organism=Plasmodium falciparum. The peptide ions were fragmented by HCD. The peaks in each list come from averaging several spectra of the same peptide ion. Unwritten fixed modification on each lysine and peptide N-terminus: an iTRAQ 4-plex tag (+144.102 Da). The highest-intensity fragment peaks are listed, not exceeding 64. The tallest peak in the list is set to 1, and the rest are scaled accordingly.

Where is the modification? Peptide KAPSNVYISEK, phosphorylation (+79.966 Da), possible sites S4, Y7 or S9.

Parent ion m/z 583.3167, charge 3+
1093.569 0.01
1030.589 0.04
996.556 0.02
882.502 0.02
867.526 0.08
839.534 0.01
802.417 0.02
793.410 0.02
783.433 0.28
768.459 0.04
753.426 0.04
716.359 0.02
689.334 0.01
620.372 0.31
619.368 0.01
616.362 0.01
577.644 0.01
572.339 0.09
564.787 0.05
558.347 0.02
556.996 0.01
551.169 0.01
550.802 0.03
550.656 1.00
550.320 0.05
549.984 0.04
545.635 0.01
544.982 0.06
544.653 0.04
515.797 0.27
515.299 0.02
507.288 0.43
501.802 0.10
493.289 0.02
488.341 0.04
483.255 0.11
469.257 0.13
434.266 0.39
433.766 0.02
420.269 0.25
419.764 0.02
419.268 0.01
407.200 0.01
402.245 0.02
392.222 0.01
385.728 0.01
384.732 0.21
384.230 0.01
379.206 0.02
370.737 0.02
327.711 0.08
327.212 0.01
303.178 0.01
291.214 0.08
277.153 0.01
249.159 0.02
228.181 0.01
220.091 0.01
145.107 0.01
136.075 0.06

What is seen for b6++ at 483.255, y5 at 783.433 and y6 at 882.502 fits S4 and does not fit Y7. Evidence: y3 at 507.288, y4 at 620.372 and y5 at 783.433. Fits S4. Does not fit S9. Site = S4; peptide = KAPS[Phospho]NVYISEK.

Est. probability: 99%
Peak assignments: {"291.214": "y1 +K", "507.288": "y3 +SE", "620.372": "y4 +I", "783.433": "y5 +Y", "392.222": "y5++", "882.502": "y6 +V", "488.341": "b2 +KA", "483.255": "b6++", "564.787": "b7++ +Y", "402.245": "y2-H2O", "327.711": "b4-H3PO4++", "768.459": "b5-H3PO4", "384.732": "b5-H3PO4++", "867.526": "b6-H3PO4", "434.266": "b6-H3PO4++", "1030.589": "b7-H3PO4", "515.797": "b7-H3PO4++", "572.339": "b8-H3PO4++", "550.656": "parent-H3PO4+++", "577.644": "parent-NH3+++", "249.159": "YI-CO internal", "277.153": "YI internal", "136.075": "imm(Y)", "145.107": "whole tag"}